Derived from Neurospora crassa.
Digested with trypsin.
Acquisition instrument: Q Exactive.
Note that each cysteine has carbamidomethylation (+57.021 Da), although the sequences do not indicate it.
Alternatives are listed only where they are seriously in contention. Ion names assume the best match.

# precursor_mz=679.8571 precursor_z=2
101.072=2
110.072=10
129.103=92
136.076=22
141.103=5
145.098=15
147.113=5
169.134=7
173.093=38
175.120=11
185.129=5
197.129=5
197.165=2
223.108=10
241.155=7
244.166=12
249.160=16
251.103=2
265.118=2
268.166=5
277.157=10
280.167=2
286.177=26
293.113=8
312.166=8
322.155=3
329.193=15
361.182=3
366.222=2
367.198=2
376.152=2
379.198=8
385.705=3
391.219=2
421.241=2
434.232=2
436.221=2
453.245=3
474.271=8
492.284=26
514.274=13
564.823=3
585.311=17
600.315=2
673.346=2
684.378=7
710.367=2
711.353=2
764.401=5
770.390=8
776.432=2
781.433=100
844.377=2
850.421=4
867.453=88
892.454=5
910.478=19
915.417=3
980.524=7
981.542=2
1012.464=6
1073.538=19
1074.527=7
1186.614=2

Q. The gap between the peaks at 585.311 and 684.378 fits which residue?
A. Observed 99.067, residue mass 99.068, matched to valine (V).

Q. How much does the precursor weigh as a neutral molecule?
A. From (m/z − 1.00728) × 2 we get 1357.700 Da.

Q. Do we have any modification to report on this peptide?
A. No modification to report.

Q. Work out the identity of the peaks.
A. imm. Q = 101.072 | imm. Y = 136.076 | a2 = 145.098 | internal-PV-CO = 169.134 | b2 = 173.093 | y1 = 175.120 | internal-AL = 185.129 | internal-PV = 197.129 | internal-LY-CO = 249.160 | internal-YE-CO = 265.118 | b3-H2O = 268.166 | internal-LY = 277.157 | b3 = 286.177 | internal-YE = 293.113 | y3-NH3 = 312.166 | y3 = 329.193 | y8++ = 391.219 | internal-PVAGQ = 453.245 | y5 = 514.274 | y6 = 585.311 | y7 = 684.378 | y8-NH3 = 764.401 | y8 = 781.433 | y9-H2O = 892.454 | y9 = 910.478 | y10 = 1073.538 | y11 = 1186.614

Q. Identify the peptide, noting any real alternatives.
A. TALYEPVAGQPGR
How sure: 0.99

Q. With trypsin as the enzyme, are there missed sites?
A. The peptide contains none.

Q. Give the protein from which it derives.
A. Wdr1p (NCU00650, Q7SI02), residues 296 to 308.